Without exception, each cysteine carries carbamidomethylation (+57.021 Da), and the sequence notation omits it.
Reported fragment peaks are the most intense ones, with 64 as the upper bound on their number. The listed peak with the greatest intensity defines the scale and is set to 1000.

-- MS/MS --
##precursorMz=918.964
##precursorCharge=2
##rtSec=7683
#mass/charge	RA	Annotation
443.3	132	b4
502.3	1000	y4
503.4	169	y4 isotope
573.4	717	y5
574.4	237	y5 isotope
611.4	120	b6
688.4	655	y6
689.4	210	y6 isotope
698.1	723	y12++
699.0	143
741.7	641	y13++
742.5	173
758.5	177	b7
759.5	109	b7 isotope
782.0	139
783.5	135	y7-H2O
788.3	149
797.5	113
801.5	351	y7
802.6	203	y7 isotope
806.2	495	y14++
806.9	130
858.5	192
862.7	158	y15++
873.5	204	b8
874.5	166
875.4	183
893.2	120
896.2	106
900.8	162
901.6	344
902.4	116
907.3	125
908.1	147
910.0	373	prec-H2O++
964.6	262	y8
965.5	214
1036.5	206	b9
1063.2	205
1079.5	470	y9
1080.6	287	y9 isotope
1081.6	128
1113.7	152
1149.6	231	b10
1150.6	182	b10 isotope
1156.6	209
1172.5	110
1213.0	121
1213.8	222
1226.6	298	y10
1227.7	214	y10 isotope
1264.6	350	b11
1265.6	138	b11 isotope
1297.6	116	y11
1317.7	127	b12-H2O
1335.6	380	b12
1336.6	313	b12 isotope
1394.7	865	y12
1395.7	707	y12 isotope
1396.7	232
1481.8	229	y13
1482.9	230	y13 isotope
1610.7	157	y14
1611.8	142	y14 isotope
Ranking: {"IIESPAFN(+0.98)YLDAPVMR": "secure"}
Matched intensity: 76%; Cleavages seen: 12 of 15; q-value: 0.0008; Precursor neutral mass: 1835.913 Da

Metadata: Sample source (organism): Magallana gigas. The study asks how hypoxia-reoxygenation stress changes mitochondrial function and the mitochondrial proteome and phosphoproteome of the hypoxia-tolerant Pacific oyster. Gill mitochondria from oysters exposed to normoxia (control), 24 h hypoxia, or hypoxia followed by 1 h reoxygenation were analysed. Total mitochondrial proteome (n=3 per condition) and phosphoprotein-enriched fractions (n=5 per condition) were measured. Experimental condition: material: gill mitochondria; extract: phosphoprotein-enriched mitochondrial proteins. The digestion used trypsin. Note that fragmentation was by CID. Fragment tolerance: 0.5 m/z.